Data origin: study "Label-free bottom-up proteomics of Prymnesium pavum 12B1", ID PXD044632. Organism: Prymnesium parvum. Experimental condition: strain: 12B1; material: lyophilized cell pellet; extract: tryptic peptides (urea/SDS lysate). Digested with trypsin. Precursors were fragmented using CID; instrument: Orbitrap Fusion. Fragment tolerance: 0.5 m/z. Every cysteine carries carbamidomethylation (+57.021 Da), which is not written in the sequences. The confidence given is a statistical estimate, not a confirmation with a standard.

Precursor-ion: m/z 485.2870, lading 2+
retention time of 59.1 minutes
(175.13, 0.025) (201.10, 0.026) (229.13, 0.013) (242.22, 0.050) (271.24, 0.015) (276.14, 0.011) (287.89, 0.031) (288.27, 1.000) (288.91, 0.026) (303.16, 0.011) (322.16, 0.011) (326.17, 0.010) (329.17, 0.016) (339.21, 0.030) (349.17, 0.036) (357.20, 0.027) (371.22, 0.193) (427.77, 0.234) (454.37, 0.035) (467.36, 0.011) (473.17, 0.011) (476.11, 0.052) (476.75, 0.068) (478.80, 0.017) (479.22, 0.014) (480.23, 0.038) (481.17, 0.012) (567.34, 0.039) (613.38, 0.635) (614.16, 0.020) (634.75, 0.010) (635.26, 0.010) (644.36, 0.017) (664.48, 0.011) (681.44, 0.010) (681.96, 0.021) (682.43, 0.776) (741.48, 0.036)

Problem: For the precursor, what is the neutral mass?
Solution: 968.559 Da = 2 × (m/z − 1.00728).

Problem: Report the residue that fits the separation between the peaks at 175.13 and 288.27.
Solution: That is a gap of 113.14, so it matches leucine or isoleucine (L/I) (residue mass 113.08).

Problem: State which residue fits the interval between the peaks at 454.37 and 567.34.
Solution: Measured gap 112.97 versus residue mass 113.08: a match to leucine or isoleucine (L/I).

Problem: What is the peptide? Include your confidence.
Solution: DLKPLDLR - 99%

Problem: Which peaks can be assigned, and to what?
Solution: y1 at 175.13; y2 at 288.27; y5 at 613.38; y6 at 741.48; y6²⁺ at 371.22; y7²⁺ at 427.77; b3 at 357.20; b4 at 454.37; b5 at 567.34; b6 at 682.43; b3-H2O at 339.21; a2 at 201.10

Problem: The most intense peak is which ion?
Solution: The peak at m/z 288.27 comes from y2, that is, the last 2 residues (LR), charge 1+.

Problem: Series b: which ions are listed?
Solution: b3, b4, b5 and b6.

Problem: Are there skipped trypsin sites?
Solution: No missed sites.